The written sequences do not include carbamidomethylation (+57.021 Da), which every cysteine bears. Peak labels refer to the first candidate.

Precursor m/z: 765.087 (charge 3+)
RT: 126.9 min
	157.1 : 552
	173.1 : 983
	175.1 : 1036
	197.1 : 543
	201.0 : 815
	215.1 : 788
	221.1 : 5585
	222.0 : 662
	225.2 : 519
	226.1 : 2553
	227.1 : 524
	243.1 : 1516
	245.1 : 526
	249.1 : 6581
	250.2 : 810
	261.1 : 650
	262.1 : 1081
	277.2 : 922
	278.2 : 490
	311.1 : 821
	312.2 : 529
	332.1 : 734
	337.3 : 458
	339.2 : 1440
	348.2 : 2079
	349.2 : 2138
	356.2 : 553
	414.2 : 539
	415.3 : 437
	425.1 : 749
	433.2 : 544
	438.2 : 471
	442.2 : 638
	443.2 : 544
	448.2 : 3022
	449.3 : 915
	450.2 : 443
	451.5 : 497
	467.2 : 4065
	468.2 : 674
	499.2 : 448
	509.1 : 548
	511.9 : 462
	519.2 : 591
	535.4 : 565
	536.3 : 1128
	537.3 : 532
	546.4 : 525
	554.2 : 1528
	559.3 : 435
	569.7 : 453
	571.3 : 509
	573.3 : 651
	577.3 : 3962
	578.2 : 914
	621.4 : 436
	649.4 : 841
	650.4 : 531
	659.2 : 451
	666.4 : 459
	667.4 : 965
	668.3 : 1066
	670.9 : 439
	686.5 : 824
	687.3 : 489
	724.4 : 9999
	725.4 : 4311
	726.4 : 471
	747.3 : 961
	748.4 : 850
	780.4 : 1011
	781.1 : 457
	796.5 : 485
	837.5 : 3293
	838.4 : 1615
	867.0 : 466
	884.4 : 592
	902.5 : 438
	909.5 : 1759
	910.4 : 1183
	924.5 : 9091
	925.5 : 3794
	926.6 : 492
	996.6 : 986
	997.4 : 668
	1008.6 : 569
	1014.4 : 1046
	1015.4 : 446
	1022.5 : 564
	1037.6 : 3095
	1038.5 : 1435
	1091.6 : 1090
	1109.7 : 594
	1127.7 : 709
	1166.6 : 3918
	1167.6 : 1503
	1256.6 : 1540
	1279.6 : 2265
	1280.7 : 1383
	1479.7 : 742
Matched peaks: 157.1 is y1-H2O; 175.1 is y1; 221.1 is a2; 245.1 is y2-NH3; 249.1 is b2; 262.1 is y2; 332.1 is y3-NH3; 348.2 is b3; 349.2 is y3; 448.2 is y4; 449.3 is y4 13C; 519.2 is y9^2; 559.3 is y5-H2O; 573.3 is b5; 577.3 is y5; 578.2 is y5 13C; 668.3 is b6-H2O; 686.5 is b6; 724.4 is y6; 725.4 is y6 13C; 837.5 is y7; 838.4 is y7 13C; 884.4 is b8-NH3; 924.5 is y8; 925.5 is y8 13C; 996.6 is b9-H2O; 997.4 is b9-H2O 13C; 1037.6 is y9; 1038.5 is y9 13C; 1109.7 is b10-H2O; 1127.7 is b10; 1166.6 is y10; 1167.6 is y10 13C; 1256.6 is b11; 1279.6 is y11; 1280.7 is y11 13C; 1479.7 is y13
Best candidate: TFVPQLQSLLEISIFEVSSR [0.99]
PTMs: none; Formula: C105H169N25O32; Share of listed intensity explained: 63%; Backbone bonds with an ion: 16 of 19; Neutral mass: 2292.239 Da

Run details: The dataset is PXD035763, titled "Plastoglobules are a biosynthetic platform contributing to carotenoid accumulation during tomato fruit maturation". Sample from Solanum lycopersicum. Plastoglobules were isolated from chloroplasts of mature green tomato fruit and chromoplasts of ripe red fruit. Their proteomes were compared to test whether chromoplast plastoglobules act as a carotenoid biosynthesis platform. Two independent biological replicates were analysed per plastid type. Recorded for this sample: strain: Micro-Tom; material: fruit plastoglobules. Protein digestion was performed with trypsin. The peptides were measured on Orbitrap Exploris 480. Fragments were measured at unit resolution, so match them within 0.5 m/z.